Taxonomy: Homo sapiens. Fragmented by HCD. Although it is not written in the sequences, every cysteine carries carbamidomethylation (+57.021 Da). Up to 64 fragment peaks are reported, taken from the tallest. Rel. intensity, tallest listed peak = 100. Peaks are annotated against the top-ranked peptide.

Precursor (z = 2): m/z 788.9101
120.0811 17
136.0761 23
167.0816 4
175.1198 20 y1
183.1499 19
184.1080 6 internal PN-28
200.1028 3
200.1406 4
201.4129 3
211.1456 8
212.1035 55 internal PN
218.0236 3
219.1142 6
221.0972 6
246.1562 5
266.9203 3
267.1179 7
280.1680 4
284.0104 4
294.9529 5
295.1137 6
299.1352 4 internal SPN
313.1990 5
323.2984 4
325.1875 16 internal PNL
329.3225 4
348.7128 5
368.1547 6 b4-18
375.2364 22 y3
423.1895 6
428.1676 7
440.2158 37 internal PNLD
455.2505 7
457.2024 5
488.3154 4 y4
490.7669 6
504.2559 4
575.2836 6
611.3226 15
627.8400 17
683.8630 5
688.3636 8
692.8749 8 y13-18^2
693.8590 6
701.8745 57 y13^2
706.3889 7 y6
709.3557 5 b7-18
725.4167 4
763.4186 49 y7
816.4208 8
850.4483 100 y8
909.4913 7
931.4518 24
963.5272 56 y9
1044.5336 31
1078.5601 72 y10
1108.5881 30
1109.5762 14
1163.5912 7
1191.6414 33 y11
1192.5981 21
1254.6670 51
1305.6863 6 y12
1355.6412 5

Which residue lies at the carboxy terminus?
That is arginine (R).

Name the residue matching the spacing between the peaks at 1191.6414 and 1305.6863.
The gap is 114.0449, which matches asparagine (N), residue mass 114.0429.

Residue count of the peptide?
Peptide length = 15 residues.

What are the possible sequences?
SSPNLDLSGMSISIR - 0.99

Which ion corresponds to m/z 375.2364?
The ion observed at m/z 375.2364 is y3. It represents the last 3 residues (SIR), charge 1+.

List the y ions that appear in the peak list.
y1, y3, y4, y6, y7, y8, y9, y10, y11, y12 and y13.

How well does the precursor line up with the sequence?
Using the theoretical m/z of 788.9036, one obtains an error of +8.2 ppm.

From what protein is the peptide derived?
NHS-like protein 2 (NHSL2, Q5HYW2), residues 777 to 791.